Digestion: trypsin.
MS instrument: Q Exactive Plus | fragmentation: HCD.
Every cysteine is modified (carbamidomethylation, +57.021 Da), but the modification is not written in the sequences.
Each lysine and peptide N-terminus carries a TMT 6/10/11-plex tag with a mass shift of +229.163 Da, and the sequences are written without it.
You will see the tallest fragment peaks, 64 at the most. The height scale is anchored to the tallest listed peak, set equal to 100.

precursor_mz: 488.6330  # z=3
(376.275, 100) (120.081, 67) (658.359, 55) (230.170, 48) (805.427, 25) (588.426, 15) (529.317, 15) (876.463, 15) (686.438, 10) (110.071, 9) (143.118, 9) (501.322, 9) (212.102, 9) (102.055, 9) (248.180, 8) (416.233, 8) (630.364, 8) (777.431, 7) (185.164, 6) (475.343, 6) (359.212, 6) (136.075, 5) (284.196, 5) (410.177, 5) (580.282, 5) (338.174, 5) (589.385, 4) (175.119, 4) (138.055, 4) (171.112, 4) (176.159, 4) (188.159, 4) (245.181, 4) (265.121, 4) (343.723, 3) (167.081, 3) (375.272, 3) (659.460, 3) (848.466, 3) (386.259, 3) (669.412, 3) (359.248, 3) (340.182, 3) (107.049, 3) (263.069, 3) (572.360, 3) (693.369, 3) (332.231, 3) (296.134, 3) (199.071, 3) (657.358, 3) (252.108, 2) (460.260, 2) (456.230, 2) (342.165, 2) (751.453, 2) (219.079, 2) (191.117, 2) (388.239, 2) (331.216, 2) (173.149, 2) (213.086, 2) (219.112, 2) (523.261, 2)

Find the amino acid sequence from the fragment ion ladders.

The precursor ion (m/z 488.6330, charge 3+) has a neutral mass of 1462.877 Da.

y series, read from the C-terminus, starting from water plus a proton (19.018):
y1 376.275: +357.257 = K(+229.16)
y3 588.426: +212.151 = maybe L/I + V; order not shown
y4 659.460: +71.034 = A
Subtract the last y ion from the whole peptide (MH+): 804.42 = a gap of unknown composition

Reading the b ions from the N-terminus, with a proton (1.007) as the start:
b1 359.212: +358.205 = E with the terminal +229.16
b2 416.233: +57.021 = G
b3 529.317: +113.084 = L/I
b4 658.359: +129.042 = E
b5 805.427: +147.068 = F
b6 876.463: +71.036 = A
From the last b ion to the whole peptide (MH+, less water): 569.41 = a gap of unknown composition

What the steps support is EGLEFA[212.151]K; they leave the rest open. L stands for leucine or isoleucine, which have the same mass.

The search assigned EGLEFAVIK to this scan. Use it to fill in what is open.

VI accounts for the 212.151 gap (calc. 212.152).
The whole peptide comes to 1462.880 Da, against 1462.877 measured.

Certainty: confident
Peaks accounted for:
376.28  y1
245.18  y2 2+
588.43  y3
659.46  y4
359.21  b1
416.23  b2
529.32  b3
658.36  b4
805.43  b5
876.46  b6
359.25  y1-NH3
331.22  a1
388.24  a2
501.32  a3
630.36  a4
777.43  a5
848.47  a6
143.12  internal-GL-CO
171.11  internal-GL
191.12  internal-FA-CO
219.11  internal-FA
284.20  internal-AVI
102.06  immonium E
120.08  immonium F
230.17  intact tag